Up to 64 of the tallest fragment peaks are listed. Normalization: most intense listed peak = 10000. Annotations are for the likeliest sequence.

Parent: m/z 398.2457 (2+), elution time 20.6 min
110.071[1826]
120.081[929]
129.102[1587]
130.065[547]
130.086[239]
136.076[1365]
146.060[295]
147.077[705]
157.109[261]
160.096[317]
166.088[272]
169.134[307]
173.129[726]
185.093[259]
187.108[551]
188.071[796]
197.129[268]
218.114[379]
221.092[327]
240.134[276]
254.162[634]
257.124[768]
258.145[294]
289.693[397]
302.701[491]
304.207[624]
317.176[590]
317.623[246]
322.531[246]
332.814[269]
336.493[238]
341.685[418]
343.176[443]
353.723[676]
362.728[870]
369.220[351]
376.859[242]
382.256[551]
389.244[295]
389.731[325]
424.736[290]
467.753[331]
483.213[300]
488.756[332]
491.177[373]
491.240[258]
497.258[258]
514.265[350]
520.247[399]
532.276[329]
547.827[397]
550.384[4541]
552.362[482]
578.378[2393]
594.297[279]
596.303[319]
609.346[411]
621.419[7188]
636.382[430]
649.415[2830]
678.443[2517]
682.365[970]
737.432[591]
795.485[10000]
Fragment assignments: 147.077 [y2 +GA] | 218.114 [y3 +A] | 254.162 [b2 +PR] | 382.256 [b3 +K] | 578.378 [b5 +PV] | 289.693 [b5²⁺] | 649.415 [b6 +A] | 353.723 [b7²⁺ +G] | 550.384 [a5] | 621.419 [a6] | 389.244 [p-H2O²⁺] | 389.731 [p-NH3²⁺] | 795.485 [p]
Peptide: PRKPVAGA
Confidence: 99%
Competing matches: -
Mods: none; Mass error: +0.7 ppm; Explained intensity: 54%; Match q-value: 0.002; Source protein: COP9 signalosome complex subunit 8 (COPS8, Q99627)

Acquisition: Sample source (organism): Homo sapiens. The workflow contained no protease digestion step. Analysis was carried out on Orbitrap Ascend.